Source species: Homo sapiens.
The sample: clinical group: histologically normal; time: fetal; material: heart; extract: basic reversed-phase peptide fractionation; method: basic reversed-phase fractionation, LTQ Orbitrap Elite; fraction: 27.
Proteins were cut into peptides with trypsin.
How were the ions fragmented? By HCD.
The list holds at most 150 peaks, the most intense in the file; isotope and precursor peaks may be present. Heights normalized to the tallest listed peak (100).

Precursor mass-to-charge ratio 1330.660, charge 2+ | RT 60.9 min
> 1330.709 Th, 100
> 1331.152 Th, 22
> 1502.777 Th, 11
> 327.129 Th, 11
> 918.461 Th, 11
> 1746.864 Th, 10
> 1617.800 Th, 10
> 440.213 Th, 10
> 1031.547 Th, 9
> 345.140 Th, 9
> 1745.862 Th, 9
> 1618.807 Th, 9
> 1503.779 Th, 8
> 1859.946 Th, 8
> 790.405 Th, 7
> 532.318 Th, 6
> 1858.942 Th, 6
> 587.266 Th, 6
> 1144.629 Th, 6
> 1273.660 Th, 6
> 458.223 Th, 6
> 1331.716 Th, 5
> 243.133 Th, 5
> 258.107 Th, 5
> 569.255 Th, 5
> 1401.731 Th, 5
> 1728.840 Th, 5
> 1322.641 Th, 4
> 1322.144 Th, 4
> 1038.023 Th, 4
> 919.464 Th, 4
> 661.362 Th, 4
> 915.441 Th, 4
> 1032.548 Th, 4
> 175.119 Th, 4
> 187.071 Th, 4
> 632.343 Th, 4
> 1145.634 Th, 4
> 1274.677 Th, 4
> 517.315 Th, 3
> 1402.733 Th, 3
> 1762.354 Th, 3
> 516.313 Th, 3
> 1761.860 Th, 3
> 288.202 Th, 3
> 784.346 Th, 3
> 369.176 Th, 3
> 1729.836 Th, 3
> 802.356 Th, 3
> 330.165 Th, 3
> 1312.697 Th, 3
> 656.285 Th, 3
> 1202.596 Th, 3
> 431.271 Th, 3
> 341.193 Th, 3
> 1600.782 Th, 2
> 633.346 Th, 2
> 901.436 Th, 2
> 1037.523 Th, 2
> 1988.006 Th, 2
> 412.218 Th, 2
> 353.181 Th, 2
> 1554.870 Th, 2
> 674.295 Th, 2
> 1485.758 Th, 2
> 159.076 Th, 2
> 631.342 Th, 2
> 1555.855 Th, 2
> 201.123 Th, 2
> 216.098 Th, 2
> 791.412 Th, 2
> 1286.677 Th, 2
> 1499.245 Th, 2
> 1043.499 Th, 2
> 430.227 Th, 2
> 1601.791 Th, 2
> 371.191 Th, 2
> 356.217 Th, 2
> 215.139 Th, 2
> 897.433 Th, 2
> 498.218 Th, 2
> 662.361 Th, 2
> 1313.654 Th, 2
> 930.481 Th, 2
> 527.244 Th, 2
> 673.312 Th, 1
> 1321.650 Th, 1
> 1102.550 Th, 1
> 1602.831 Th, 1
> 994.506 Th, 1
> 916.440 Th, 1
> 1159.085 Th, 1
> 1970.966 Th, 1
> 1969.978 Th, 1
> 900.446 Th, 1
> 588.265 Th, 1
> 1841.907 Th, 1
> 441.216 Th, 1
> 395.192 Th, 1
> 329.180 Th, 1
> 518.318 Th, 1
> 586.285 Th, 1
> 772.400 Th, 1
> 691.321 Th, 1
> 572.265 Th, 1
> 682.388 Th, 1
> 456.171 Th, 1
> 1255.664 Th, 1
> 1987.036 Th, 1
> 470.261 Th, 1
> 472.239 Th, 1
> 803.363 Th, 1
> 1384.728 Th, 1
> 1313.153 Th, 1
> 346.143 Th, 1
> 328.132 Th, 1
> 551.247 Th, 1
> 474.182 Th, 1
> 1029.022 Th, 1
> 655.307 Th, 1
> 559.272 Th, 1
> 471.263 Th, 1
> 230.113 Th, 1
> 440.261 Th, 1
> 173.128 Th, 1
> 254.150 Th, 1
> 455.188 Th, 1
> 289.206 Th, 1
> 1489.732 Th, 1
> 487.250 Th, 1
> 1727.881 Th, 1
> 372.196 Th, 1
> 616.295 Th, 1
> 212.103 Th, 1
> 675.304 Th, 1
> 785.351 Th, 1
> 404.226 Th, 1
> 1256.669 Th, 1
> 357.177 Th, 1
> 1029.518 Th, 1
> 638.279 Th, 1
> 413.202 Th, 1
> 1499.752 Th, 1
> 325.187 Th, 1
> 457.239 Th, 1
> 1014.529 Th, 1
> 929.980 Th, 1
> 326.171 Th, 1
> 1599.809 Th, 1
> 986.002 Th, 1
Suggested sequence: DAASLESQLQDTQELLQEETRQK, 99%
Mods: none | Molecular formula: C109H182N32O45 | Explained intensity: 57% | Backbone bonds with an ion: 19 of 22 | From protein: Myosin-10 (MYH10, P35580) | Location: 1309-1331 | Species: Homo sapiens | Measured neutral mass: 2659.305 Da | Residues whose order the peaks leave open: D1-A2, R21-K23
Ions assigned: 431.271 (y3) | 532.318 (y4) | 661.362 (y5) | 790.405 (y6) | 918.461 (y7) | 1031.547 (y8) | 1144.629 (y9) | 1273.660 (y10) | 1401.731 (y11) | 1502.777 (y12) | 1617.800 (y13) | 1745.862 (y14) | 1858.942 (y15) | 929.980 (y15^2+) | 1037.523 (y17^2+) | 187.071 (b2) | 258.107 (b3) | 345.140 (b4) | 458.223 (b5) | 587.266 (b6) | 674.295 (b7) | 802.356 (b8) | 915.441 (b9) | 1043.499 (b10) | 772.400 (y6-H2O) | 900.446 (y7-H2O) | 901.436 (y7-NH3) | 1255.664 (y10-H2O) | 1485.758 (y12-NH3) | 1600.782 (y13-NH3) | 1728.840 (y14-NH3) | 1841.907 (y15-NH3) | 1969.978 (y16-NH3) | 327.129 (b4-H2O) | 440.213 (b5-H2O) | 569.255 (b6-H2O) | 656.285 (b7-H2O) | 784.346 (b8-H2O) | 897.433 (b9-H2O) | 159.076 (a2) | 230.113 (a3) | 430.227 (a5) | 559.272 (a6) | 1321.650 (precursor-H2O^2+) | 1322.144 (precursor-NH3^2+) | 173.128 (internal SL-CO) | 201.123 (internal SL) | 215.139 (internal LE-CO) | 216.098 (internal SQ) | 243.133 (internal LE) | 329.180 (internal SQL) | 330.165 (internal SLE) | 353.181 (internal QEL-H2O) | 356.217 (internal ELL) | 357.177 (internal LQD) | 371.191 (internal QEL) | 457.239 (internal SQLQ) | 472.239 (internal TQEL) | 474.182 (internal DTQE) | 328.132 (b4-H2O iso1) | 346.143 (b4 iso1) | 441.216 (b5-H2O iso1) | 588.265 (b6 iso1) | 662.361 (y5 iso1) | 675.304 (b7 iso1) | 785.351 (b8-H2O iso1) | 791.412 (y6 iso1) | 803.363 (b8 iso1) | 916.440 (b9 iso1) | 919.464 (y7 iso1) | 930.481 (y15^2+ iso1) | 1032.548 (y8 iso1) | 1038.023 (y17^2+ iso1) | 1145.634 (y9 iso1) | 1256.669 (y10-H2O iso1) | 1322.641 (precursor-NH3^2+ iso1) | 1402.733 (y11 iso1) | 1503.779 (y12 iso1) | 1601.791 (y13-NH3 iso1) | 1618.807 (y13 iso1) | 1729.836 (y14-NH3 iso1) | 1746.864 (y14 iso1) | 1859.946 (y15 iso1) | 1970.966 (y16-NH3 iso1)